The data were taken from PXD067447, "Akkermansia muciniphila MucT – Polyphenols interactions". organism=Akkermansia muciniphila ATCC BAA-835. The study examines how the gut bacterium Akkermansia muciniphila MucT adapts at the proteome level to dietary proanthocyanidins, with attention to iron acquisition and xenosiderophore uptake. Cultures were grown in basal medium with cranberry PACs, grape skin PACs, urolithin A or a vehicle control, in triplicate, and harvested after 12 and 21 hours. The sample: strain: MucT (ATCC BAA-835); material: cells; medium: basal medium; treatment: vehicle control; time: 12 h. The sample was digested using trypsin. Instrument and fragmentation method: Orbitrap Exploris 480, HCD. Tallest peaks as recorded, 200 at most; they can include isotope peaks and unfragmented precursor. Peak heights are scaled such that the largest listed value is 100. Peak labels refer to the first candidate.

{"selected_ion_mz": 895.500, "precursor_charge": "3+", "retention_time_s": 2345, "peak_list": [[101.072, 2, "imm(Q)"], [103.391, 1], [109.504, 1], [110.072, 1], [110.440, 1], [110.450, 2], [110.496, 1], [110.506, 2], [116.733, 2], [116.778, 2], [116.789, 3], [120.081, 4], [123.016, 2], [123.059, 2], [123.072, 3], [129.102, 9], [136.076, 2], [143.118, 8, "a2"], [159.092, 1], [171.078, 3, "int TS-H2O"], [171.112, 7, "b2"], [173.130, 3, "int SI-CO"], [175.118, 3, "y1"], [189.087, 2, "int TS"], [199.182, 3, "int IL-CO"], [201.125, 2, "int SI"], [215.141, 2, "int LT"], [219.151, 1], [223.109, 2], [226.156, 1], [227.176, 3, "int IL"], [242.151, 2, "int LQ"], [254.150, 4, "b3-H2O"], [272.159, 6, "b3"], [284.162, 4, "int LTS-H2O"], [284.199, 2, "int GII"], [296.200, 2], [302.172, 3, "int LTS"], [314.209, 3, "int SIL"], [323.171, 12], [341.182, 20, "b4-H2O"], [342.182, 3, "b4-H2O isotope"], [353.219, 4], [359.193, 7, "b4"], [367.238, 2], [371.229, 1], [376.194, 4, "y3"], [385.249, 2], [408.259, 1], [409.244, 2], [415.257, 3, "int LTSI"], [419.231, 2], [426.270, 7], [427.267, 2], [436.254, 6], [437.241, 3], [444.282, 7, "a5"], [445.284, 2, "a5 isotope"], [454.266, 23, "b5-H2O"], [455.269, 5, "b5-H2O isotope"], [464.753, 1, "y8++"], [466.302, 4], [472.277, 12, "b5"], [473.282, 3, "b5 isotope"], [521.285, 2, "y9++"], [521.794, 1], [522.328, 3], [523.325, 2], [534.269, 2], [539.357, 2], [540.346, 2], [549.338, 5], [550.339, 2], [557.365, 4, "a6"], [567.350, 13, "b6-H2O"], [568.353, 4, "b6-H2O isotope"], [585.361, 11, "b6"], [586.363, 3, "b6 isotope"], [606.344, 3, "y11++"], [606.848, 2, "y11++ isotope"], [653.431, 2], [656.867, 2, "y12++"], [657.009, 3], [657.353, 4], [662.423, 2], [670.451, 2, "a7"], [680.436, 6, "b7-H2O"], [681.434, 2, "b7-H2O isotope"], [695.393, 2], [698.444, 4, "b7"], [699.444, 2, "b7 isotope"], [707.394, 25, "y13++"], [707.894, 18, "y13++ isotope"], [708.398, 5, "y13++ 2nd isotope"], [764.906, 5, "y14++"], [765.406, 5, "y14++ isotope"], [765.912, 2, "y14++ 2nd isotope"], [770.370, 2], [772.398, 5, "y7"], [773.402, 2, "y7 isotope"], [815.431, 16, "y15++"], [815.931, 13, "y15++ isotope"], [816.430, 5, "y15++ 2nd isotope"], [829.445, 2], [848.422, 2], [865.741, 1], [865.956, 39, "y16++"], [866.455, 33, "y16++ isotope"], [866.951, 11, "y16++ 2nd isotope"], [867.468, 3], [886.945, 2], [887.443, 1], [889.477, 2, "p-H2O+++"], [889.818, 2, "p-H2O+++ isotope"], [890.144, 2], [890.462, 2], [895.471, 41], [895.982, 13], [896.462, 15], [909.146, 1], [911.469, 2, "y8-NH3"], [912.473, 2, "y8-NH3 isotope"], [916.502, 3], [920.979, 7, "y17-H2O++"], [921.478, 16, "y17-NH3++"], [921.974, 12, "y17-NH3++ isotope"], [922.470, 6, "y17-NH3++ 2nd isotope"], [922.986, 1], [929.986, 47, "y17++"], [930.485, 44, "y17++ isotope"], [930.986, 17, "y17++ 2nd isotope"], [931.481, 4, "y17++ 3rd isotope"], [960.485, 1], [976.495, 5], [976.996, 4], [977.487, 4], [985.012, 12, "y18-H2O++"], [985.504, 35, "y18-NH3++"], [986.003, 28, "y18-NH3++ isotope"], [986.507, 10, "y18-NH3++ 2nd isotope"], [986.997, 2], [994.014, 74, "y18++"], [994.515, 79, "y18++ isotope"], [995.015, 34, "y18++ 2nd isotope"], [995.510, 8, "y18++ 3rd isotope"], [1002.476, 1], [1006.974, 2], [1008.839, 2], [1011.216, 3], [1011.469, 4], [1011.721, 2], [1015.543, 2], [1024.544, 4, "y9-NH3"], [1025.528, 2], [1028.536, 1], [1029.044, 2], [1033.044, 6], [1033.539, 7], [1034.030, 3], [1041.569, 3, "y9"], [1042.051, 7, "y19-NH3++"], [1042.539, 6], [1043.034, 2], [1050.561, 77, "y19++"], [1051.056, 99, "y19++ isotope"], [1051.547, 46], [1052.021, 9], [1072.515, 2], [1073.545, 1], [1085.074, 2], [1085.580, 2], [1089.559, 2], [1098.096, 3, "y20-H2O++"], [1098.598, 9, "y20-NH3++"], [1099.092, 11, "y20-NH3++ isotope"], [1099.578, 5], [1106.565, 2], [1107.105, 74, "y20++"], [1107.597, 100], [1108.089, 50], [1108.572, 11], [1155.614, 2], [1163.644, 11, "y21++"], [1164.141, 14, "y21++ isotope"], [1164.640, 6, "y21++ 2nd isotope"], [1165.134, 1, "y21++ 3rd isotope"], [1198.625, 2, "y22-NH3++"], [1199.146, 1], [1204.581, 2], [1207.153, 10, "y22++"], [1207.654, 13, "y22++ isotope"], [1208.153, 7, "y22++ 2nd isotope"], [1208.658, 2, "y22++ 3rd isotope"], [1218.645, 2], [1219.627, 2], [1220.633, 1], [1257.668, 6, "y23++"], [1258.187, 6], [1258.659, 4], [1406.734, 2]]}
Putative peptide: GLTSILLQQTTDTTGIIRPLGENSR
Conf.: fairly confident
Modified residues: none | Elemental formula: C114H198N34O40 | Explained intensity: 69% | Bond coverage: 18 of 24 | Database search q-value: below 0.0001 | Protein's organism: Akkermansia muciniphila | Precursor neutral mass: 2683.478 Da